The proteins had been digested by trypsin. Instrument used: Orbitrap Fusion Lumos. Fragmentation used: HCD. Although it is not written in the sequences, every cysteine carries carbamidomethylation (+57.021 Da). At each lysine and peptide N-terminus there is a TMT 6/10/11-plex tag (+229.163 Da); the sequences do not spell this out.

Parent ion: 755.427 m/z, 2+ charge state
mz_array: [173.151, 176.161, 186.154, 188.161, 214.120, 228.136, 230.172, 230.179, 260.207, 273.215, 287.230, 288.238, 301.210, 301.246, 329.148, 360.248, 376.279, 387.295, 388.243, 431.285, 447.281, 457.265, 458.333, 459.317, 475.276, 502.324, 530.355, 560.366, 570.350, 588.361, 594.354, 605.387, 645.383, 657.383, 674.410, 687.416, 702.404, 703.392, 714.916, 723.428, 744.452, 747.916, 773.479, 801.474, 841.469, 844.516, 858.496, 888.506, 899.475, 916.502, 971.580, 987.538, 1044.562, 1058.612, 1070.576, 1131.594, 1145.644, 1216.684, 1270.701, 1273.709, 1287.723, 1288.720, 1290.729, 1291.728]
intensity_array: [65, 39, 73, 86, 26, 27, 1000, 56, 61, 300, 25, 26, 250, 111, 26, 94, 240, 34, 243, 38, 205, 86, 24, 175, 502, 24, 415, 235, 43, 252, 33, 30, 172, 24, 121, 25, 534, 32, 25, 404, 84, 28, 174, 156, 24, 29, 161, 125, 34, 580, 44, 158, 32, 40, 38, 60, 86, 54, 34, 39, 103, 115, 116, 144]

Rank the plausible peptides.
  ASSINVDAM(ox)K 99%

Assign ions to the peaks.
y1+ = 376.28, y3+ = 594.35, b1+ = 301.21, b2+ = 388.24, b3+ = 475.28, b4+ = 588.36, b5+ = 702.40, b6+ = 801.47, b7+ = 916.50, b8+ = 987.54, y2-CH4SO+ = 459.32, y3-CH4SO+ = 530.36, y4-CH4SO+ = 645.38, y5-CH4SO+ = 744.45, y6-CH4SO+ = 858.50, y7-CH4SO+ = 971.58, y8-CH4SO+ = 1058.61, y9-CH4SO+ = 1145.64, b3-H2O+ = 457.27, b4-H2O+ = 570.35, b7-NH3+ = 899.48, b9-CH4SO+ = 1070.58, a1+ = 273.22, a2+ = 360.25, a3+ = 447.28, a4+ = 560.37, a5+ = 674.41, a6+ = 773.48, a7+ = 888.51, prec-CH4SO++ = 723.43, internal NV = 214.12, internal IN = 228.14, internal NVD = 329.15, whole tag = 230.17

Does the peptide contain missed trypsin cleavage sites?
Zero missed sites.

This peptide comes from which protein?
Inner-membrane translocator (Dhaf_1946, B8FR71), residues 171 to 180.